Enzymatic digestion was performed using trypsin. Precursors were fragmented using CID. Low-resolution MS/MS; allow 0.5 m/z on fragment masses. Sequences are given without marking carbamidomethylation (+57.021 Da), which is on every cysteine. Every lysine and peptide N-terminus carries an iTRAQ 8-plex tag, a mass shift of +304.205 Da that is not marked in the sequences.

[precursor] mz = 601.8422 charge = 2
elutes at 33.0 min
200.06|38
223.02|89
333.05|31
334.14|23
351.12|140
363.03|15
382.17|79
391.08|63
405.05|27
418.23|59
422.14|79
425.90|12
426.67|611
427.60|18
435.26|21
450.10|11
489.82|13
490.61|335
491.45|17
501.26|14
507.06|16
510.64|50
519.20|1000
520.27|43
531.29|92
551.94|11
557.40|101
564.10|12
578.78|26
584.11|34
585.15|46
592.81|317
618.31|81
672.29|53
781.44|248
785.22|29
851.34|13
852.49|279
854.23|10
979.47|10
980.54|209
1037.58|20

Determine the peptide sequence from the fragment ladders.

The precursor is at m/z 601.8422, its charge is 2+, and its neutral mass is 1201.670 Da.

y-ion ladder, read starting at the C-terminus, from H2O plus a proton (19.018):
y2 223.02: +204.00 = a gap that may be F + G, or G + M(+15.99) (this step gives no order)
y3 351.12: +128.10 = Q
y4 422.14: +71.02 = A
y5 585.15: +163.01 = Y
y6 672.29: +87.14 = S
y7 785.22: +112.93 = L/I
Final y -> MH+: 417.46 = L/I with the terminal +304.21

Here is the b series, read from the N-terminus and starting from a proton (1.007):
b1 418.23: +417.22 = L/I with the terminal +304.21
b2 531.29: +113.06 = L/I
b3 618.31: +87.02 = S
b4 781.44: +163.13 = Y
b5 852.49: +71.05 = A
b6 980.54: +128.05 = Q
b7 1037.58: +57.04 = G
Subtracting water and the last b ion from MH+: 147.09 = F

Assigned peptide IISYAQGF, theoretical mass 1201.665 Da. The ladders do not distinguish L from I.

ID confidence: confident
Annotation: 223.02 = y2 | 351.12 = y3 | 422.14 = y4 | 585.15 = y5 | 672.29 = y6 | 785.22 = y7 | 418.23 = b1 | 531.29 = b2 | 618.31 = b3 | 781.44 = b4 | 852.49 = b5 | 980.54 = b6 | 1037.58 = b7 | 333.05 = y3-H2O | 405.05 = y4-NH3 | 592.81 = prec-H2O++